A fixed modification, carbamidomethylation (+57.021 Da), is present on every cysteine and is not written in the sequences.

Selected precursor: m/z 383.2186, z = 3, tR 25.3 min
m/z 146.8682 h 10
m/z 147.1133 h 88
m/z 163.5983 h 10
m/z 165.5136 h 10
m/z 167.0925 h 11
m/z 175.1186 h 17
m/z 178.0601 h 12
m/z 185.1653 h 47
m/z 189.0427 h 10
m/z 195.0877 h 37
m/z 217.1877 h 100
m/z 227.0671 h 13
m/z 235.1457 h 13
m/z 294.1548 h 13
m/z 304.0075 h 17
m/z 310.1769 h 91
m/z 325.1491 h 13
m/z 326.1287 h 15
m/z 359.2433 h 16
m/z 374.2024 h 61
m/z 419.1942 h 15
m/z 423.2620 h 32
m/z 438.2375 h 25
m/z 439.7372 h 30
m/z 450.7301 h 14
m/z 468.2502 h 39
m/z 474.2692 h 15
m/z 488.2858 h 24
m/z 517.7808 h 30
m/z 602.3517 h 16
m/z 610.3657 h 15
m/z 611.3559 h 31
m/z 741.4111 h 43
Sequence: IVGHMVHNLK - 99%
Mods: none
Elemental formula: C51H86N16O12S
Precursor error: +0.7 ppm
Organism: Danio rerio
Order not fixed by the main ion series: V6-L9
Peak identities: y(1) = 147.11, y(5) = 610.37, y(6) = 741.41, y(7)^2+ = 439.74, y(8)^2+ = 468.25, y(9)^2+ = 517.78, b(6)-18^2+ = 310.18, a(2) = 185.17, internal GH-28 = 167.09, internal GH = 195.09, internal VGH = 294.15, internal GHM = 326.13

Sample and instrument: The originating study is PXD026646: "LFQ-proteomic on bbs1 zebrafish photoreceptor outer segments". The origin of the sample is Danio rerio. Conditions of this sample: material: photoreceptor outer segments (retina); genotype: bbs1 knockout; time: adult, 5 months; extract: sucrose gradient enriched outer segments. Enzyme used for proteolysis: trypsin. The measurements used Q Exactive HF as the mass spectrometer and HCD for fragmentation.